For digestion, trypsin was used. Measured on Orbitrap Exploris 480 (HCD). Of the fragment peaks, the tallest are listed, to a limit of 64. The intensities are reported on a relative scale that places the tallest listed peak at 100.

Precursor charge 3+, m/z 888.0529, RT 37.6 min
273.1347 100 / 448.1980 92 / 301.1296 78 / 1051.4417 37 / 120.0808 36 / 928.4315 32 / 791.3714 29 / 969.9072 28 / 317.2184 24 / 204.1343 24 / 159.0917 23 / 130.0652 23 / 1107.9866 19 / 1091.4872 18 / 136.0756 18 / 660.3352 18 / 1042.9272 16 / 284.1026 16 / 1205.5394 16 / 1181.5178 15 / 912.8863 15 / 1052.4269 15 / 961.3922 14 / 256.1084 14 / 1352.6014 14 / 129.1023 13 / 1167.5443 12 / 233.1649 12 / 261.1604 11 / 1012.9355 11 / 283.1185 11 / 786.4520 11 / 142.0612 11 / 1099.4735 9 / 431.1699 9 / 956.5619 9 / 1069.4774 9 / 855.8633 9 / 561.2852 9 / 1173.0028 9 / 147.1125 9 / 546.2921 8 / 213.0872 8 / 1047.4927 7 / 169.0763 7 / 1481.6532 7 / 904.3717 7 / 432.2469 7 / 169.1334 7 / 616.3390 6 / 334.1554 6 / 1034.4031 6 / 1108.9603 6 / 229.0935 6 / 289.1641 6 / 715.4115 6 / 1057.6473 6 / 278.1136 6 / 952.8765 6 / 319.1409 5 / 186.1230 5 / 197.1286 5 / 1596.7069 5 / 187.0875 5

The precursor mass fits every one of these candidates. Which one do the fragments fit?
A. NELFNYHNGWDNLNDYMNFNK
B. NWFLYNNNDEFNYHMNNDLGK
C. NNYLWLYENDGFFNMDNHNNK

B, which is NWFLYNNNDEFNYHMNNDLGK. The counts of b and y ions that match are 2 for A, 21 for B and 3 for C.

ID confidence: very high
Labelled peaks:
mz,ion
147.11,y1
204.13,y2
317.22,y3
432.25,y4
546.29,y5
660.34,y6
791.37,y7
928.43,y8
1091.49,y9
1205.54,y10
1352.60,y11
1481.65,y12
855.86,y14²⁺
912.89,y15²⁺
969.91,y16²⁺
1051.44,y17²⁺
1107.99,y18²⁺
301.13,b2
448.20,b3
561.29,b4
1181.52,b9
129.10,y1-H2O
186.12,y2-H2O
904.37,y15-NH3²⁺
961.39,y16-NH3²⁺
1042.93,y17-NH3²⁺
1099.47,y18-NH3²⁺
1173.00,y19-NH3²⁺
283.12,b2-H2O
284.10,b2-NH3
431.17,b3-NH3
273.13,a2
229.09,int NN
233.16,int FL-CO
261.16,int FL
278.11,int YN
334.16,int WF
120.08,imm F
136.08,imm Y
159.09,imm W